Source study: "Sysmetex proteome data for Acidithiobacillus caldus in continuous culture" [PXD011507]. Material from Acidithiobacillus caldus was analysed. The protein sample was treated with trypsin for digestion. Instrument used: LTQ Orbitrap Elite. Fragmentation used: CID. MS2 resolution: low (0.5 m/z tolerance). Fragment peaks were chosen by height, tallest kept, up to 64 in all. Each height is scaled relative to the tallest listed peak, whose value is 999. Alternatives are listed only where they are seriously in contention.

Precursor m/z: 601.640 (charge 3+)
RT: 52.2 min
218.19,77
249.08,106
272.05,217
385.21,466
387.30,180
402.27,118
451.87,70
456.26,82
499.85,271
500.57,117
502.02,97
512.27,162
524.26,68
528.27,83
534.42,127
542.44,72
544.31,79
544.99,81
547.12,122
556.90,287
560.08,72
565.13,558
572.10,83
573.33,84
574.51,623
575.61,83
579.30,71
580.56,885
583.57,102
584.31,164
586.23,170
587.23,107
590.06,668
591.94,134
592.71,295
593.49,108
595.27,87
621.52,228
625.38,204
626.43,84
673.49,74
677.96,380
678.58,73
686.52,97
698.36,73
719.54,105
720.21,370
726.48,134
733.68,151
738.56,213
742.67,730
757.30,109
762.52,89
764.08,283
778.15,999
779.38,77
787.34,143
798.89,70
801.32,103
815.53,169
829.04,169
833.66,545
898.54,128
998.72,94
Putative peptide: M(ox)TAELENPYILLHDK
Match probability: 0.99
Chemical formula: C80H127N19O26S | Share of listed intensity explained: 36% | Cleavages seen: 9 of 14 | Source protein: Chaperonin GroEL (groEL, A0A1E7YW66) | Location: 211-225 | Protein's organism: Acidithiobacillus caldus | Stretches of unproven order: M1-T2, P8-Y9, L12-K15
Labelled peaks: b2+ at 249.08 | y8++ at 499.85 | y4+ at 512.27 | b9-H2O++ at 524.26 | b5-H2O+ at 544.31 | y9++ at 556.90 | b10++ at 590.06 | y10++ at 621.52 | y5+ at 625.38 | y5+ iso1 at 626.43 | b6-H2O+ at 673.49 | y11++ at 677.96 | y6+ at 738.56 | y12++ at 742.67 | b13-H2O++ at 762.52 | y13++ at 778.15 | y8+ at 998.72